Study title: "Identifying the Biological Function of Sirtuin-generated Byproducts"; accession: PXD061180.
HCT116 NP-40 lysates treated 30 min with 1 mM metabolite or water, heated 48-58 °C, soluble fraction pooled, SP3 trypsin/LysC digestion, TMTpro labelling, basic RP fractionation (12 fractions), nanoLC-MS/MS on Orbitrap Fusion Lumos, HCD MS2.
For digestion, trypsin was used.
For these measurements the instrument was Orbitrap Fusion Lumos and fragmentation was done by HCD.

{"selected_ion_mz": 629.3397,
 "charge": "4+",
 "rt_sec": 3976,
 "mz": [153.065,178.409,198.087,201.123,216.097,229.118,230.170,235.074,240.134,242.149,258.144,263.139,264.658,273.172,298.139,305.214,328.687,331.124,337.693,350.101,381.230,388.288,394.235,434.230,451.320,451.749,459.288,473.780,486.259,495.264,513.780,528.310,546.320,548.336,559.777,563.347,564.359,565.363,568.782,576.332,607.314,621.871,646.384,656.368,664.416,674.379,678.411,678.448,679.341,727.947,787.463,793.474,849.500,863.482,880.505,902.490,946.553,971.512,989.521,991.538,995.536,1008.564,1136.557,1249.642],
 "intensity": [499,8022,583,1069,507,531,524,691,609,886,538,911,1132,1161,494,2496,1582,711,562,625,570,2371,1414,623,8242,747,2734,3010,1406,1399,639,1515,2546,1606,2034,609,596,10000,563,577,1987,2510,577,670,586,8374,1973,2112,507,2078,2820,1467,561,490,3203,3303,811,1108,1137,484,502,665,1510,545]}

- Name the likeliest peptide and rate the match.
  - [+304.2071]-PGSQLDSM[+15.9949]LGSLQSDLNK[+304.2071]: 99%

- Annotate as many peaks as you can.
  int(SQ-H2O): 198.087
int(SL): 201.123
int(SQ): 216.097
int(LD): 229.118
int(SM[+15.9949]): 235.074
int(LGS-H2O): 240.134
int(QL): 242.149
int(LGS): 258.144
tag ion: 305.214
int(QSD): 331.124
int(DSM[+15.9949]): 350.101
y1: 451.320
b2: 459.288
b3-H2O: 528.310
b3: 546.320
y2-NH3: 548.336
y2: 565.363
a4: 646.384
b4-H2O: 656.368
b4: 674.379
y3: 678.448
b5: 787.463
y4: 793.474
y5-NH3: 863.482
y5: 880.505
b6: 902.490
b7-H2O: 971.512
b7: 989.521
y6-NH3: 991.538
y6: 1008.564
b8: 1136.557
b9: 1249.642

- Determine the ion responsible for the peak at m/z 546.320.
  m/z 546.320 corresponds to b3, i.e. the first 3 residues (PGS), charge 1+.

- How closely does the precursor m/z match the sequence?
  The expected m/z is 629.3396, making the error +0.2 ppm.